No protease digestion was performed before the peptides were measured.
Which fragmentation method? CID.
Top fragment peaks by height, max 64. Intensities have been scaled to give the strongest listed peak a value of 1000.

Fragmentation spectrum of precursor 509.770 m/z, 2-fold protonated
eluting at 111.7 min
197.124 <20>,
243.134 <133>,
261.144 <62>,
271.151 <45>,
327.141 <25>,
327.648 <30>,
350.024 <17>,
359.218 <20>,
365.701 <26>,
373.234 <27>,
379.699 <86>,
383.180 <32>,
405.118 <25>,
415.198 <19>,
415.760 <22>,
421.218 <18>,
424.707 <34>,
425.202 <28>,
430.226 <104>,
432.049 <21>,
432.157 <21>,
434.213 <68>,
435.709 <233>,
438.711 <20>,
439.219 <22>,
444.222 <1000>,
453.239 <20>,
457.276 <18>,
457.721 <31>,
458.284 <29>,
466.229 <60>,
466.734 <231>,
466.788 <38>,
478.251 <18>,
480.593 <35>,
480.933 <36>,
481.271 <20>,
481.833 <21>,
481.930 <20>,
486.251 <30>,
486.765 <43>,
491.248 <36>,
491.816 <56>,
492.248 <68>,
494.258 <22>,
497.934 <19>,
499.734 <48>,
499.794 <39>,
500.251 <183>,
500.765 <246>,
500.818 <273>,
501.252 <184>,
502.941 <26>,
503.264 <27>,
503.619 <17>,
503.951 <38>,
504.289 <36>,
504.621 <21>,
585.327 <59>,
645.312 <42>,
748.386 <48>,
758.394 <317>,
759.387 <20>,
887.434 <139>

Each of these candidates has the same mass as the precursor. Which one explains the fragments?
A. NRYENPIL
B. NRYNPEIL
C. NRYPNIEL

It's C: NRYPNIEL. How many b and y ions does each candidate match? 6 for A, 7 for B and 10 for C.

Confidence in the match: 99%
Annotated peaks: 243.134: y2-H2O | 261.144: y2 | 271.151: b2 | 379.699: b6++ | 434.213: b3 | 435.709: b7-NH3++ | 444.222: b7++ | 500.765: p-H2O++ | 501.252: p-NH3++ | 585.327: y5 | 645.312: b5 | 748.386: y6 | 758.394: b6 | 887.434: b7